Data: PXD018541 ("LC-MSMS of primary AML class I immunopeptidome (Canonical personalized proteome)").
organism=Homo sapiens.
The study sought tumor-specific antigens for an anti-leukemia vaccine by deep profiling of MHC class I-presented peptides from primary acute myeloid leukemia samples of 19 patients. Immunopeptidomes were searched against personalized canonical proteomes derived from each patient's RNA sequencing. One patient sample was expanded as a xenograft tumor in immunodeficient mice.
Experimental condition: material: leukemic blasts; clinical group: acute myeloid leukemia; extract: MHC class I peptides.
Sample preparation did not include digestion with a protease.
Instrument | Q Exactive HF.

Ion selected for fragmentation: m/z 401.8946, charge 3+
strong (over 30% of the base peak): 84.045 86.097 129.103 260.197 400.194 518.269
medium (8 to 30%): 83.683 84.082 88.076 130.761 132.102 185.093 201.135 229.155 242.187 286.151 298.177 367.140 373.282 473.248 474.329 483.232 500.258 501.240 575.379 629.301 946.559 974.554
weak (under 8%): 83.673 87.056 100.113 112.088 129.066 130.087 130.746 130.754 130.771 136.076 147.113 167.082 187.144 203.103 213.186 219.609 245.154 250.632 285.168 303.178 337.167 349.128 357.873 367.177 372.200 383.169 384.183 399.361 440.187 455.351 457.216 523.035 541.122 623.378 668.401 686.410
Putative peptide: RENTQTTIKL (prob. 0.99)
Modified residues: none; Mass error: +0.1 ppm; Matched intensity: 54%; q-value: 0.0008; Source protein: Heterogeneous nuclear ribonucleoprotein K (HNRNPK, P61978); Observed mass: 1202.662 Da; Stretches of unproven order: R1-E2
Peak labels:
imm E-H2O	84.045
imm K-NH3	84.082
imm L/I	86.097
imm N	87.056
imm R-NH3	112.088
y1	132.102
y3²⁺	187.144
y4-NH3²⁺	229.155
y2-H2O	242.187
y2	260.197
b2	286.151
a3	372.200
y3	373.282
b3-NH3	383.169
b3	400.194
a4	473.248
y4	474.329
b4-H2O	483.232
b4	501.240
y5	575.379
b5	629.301
y6-NH3	686.410